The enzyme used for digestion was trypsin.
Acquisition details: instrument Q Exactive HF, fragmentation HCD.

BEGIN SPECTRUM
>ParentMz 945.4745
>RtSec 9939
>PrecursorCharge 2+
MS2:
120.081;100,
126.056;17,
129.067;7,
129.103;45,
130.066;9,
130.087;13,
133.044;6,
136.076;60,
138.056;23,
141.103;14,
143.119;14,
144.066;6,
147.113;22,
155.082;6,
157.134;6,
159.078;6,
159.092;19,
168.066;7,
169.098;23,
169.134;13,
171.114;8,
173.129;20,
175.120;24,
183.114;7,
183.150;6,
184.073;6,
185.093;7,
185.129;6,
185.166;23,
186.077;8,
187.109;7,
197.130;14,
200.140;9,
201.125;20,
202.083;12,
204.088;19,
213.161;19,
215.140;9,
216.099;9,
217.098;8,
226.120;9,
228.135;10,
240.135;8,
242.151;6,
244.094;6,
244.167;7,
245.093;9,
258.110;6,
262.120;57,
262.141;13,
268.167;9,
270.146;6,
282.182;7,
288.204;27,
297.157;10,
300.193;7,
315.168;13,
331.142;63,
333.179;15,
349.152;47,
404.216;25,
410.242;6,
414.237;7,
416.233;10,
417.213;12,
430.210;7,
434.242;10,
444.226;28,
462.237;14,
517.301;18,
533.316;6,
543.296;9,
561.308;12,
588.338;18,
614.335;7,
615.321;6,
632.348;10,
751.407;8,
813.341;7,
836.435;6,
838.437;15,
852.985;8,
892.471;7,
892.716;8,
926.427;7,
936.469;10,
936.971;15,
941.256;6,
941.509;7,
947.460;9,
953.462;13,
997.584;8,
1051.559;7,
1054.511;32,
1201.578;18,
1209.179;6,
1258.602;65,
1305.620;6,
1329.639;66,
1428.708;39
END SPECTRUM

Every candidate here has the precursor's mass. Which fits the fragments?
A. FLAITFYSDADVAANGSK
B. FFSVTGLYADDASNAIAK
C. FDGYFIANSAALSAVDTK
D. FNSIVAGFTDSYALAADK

FNSIVAGFTDSYALAADK, listed as D.

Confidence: secure
Matched peaks:
m/z 147.11: y1
m/z 262.14: y2
m/z 333.18: y3
m/z 404.22: y4
m/z 517.30: y5
m/z 588.34: y6
m/z 751.41: y7
m/z 838.44: y8
m/z 953.46: y9
m/z 1054.51: y10
m/z 1201.58: y11
m/z 1258.60: y12
m/z 1329.64: y13
m/z 1428.71: y14
m/z 262.12: b2
m/z 349.15: b3
m/z 462.24: b4
m/z 561.31: b5
m/z 632.35: b6
m/z 836.44: b8
m/z 129.10: y1-H2O
m/z 130.09: y1-NH3
m/z 315.17: y3-H2O
m/z 245.09: b2-NH3
m/z 331.14: b3-H2O
m/z 444.23: b4-H2O
m/z 543.30: b5-H2O
m/z 614.34: b6-H2O
m/z 615.32: b6-NH3
m/z 434.24: a4
m/z 936.47: parent-H2O^2+
m/z 129.07: internal AG
m/z 143.12: internal VA-CO
m/z 157.13: internal AL-CO
m/z 171.11: internal VA
m/z 173.13: internal SI-CO
m/z 183.11: internal SI-H2O
m/z 184.07: internal NS-H2O
m/z 185.13: internal AL
m/z 185.17: internal IV-CO
m/z 201.13: internal SI
m/z 202.08: internal NS
m/z 213.16: internal IV
m/z 228.14: internal VAG
m/z 258.11: internal AAD
m/z 282.18: internal SIV-H2O
m/z 300.19: internal SIV
m/z 414.24: internal NSIV
m/z 120.08: immonium F
m/z 136.08: immonium Y
m/z 936.97: parent-H2O^2+ iso1